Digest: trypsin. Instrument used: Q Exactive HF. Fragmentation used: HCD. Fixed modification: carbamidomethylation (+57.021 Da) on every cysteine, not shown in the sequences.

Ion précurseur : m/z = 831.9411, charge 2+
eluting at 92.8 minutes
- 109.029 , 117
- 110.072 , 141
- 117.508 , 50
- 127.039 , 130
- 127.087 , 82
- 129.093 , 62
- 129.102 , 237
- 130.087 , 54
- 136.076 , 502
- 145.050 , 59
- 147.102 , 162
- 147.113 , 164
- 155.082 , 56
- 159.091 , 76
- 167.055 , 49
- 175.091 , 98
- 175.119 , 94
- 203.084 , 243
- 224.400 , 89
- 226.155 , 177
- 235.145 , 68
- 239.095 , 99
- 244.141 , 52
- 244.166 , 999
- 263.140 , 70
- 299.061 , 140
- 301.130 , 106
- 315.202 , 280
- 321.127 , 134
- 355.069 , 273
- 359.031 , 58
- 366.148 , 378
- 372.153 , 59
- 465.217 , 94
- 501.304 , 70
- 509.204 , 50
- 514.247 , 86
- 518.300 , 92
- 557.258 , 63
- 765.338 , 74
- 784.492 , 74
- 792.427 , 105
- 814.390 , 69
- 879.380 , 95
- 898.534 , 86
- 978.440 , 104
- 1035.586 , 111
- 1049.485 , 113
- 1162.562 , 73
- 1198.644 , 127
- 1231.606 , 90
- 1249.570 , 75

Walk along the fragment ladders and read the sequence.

The 2+ precursor at m/z 831.9411 corresponds to a neutral mass of 1661.868 Da.

Start at 19.018 (water plus a proton) and follow the y series from the C-terminus:
y1 147.113: +128.095 = K
y2 244.166: +97.053 = P
y3 315.202: +71.036 = A
y5 501.304: +186.102 = a gap that fits S + V (order open)
y 784.492: +283.188 = an unassigned stretch
y 898.534: +114.042 = N
y 1035.586: +137.052 = H
y 1198.644: +163.058 = Y
Step from the last y ion to MH+: 464.23 = an unassigned stretch

b series (read from the N-terminus; start 1.007, a proton):
b2 203.084: +202.077 = a gap that fits A + M, or D + S, or T + T (order open)
b3 366.148: +163.064 = Y
b4 465.217: +99.069 = V
b6 765.338: +300.121 = a gap that fits H + Y, or N + W (order open)
b7 879.380: +114.042 = N
b8 978.440: +99.060 = V
b9 1049.485: +71.045 = A
b10 1162.562: +113.077 = L/I

Combined: [202.077 Da]YVYHNVAL[186.102 Da]APK. These steps give only the mass of each gap. L is written for L/I.

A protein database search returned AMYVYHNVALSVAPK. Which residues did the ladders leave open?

- AM: calculated 202.078, observed 202.077
- SV: calculated 186.100, observed 186.102
Whole peptide: calculated 1661.860 Da, measured 1661.868.

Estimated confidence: 0.99
Peak identities: imm H = 110.07, y1-H2O = 129.10, y1-NH3 = 130.09, imm Y = 136.08, y1 = 147.11, a2 = 175.09, b2 = 203.08, y2-H2O = 226.16, internal YV-CO = 235.15, y2 = 244.17, internal YV = 263.14, internal YH = 301.13, y3 = 315.20, b3 = 366.15, b4 = 465.22, y5 = 501.30, y10^2+ = 518.30, b6 = 765.34, y8 = 784.49, b7 = 879.38, y9 = 898.53, b8 = 978.44, y10 = 1035.59, b9 = 1049.49, b10 = 1162.56, y11 = 1198.64, b11-H2O = 1231.61